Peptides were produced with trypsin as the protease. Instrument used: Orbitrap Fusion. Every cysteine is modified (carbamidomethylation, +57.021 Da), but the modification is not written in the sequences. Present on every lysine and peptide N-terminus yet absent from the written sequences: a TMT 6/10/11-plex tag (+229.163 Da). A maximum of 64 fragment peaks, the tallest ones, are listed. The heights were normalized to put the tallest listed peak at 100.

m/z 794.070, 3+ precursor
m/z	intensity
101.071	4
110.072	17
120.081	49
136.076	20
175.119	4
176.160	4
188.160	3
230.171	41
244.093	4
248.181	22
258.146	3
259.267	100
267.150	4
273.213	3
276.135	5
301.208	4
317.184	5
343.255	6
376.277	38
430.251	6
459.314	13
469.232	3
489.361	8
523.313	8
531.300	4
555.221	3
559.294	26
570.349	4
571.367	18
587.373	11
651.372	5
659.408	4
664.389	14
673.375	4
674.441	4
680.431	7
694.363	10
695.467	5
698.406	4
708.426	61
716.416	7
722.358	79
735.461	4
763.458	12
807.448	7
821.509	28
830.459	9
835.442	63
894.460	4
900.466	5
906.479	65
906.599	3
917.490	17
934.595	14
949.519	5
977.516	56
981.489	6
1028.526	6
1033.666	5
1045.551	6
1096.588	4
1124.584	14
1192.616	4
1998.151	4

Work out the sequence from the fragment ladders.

The precursor ion (m/z 794.070, charge 3+) has a neutral mass of 2379.188 Da.

y-ion series, C-terminus onward, starting at 19.018 (water plus a proton):
y1 376.277: +357.259 = K(+229.16)
y2 523.313: +147.036 = M(+15.99)
y3 651.372: +128.059 = Q
y5 894.460: +243.088 = perhaps D + Q, or E + N, or G + W (order unknown)
y6 981.489: +87.029 = S
Beyond the last y ion, up to the whole peptide (MH+): 1398.71 = an unread stretch

The b-ion series, read from the N-terminus, with a start of 1.007 (one proton):
b1 301.208: +300.201 = A with the terminal +229.16
b2 430.251: +129.043 = E
b3 559.294: +129.043 = E
b4 722.358: +163.064 = Y
b5 835.442: +113.084 = L/I
b6 906.479: +71.037 = A
b7 977.516: +71.037 = A
b8 1124.584: +147.068 = F

From b 1124.584, y 981.489 and the neutral mass: 275.13 = perhaps F + Q (order unknown)

From these steps alone: AEEYLAAF<275.13>S<243.088>QM[Oxidation]K. Each L may be isoleucine.

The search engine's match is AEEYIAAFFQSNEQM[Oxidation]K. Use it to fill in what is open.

The gap of 275.13 is FQ, calculated 275.127.
The gap of 243.088 is NE, calculated 243.086.
The peptide's calculated mass is 2379.182 Da.

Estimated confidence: 99%
Ions assigned:
  376.277 y1
  523.313 y2
  651.372 y3
  894.460 y5
  981.489 y6
  301.208 b1
  430.251 b2
  559.294 b3
  722.358 b4
  835.442 b5
  906.479 b6
  977.516 b7
  1124.584 b8
  459.314 y2-CH4SO
  587.373 y3-CH4SO
  716.416 y4-CH4SO
  830.459 y5-CH4SO
  917.490 y6-CH4SO
  1045.551 y7-CH4SO
  1192.616 y8-CH4SO
  273.213 a1
  531.300 a3
  694.363 a4
  807.448 a5
  949.519 a7
  1096.588 a8
  244.093 internal NE
  276.135 internal FQ
  101.071 immonium Q
  120.081 immonium F
  136.076 immonium Y
  230.171 cleaved tag